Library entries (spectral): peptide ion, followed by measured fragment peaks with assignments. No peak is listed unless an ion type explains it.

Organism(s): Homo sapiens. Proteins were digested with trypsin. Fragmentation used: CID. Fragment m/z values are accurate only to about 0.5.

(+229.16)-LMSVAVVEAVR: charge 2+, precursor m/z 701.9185
343.28	257	b1
345.20	202	y3
474.25	241	y4 or b2
660.25	194	b4
672.33	127	y6
692.77	293	parent-18^2+
731.42	236	b5
743.33	169	y7
830.44	414	b6
929.66	999	y9
930.63	168	y9 isotope
1058.68	226	b8
1060.54	557	y10
1061.43	369	y10 isotope
Match confidence: near certain

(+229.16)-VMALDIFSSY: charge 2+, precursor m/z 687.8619
269.17	271	y2
356.11	210	y3
503.16	500	y4
504.10	127	y4 isotope
531.40	85	b3
644.33	213	b4
678.75	272	parent-18^2+
731.26	94	y6
759.32	234	b5
760.41	59	b5 isotope
872.39	999	b6
873.38	276	b6 isotope
1019.57	668	b7
1020.55	311	b7 isotope
1088.55	50	b8-18
1106.63	369	b8
1107.72	118	b8 isotope
Match confidence: near certain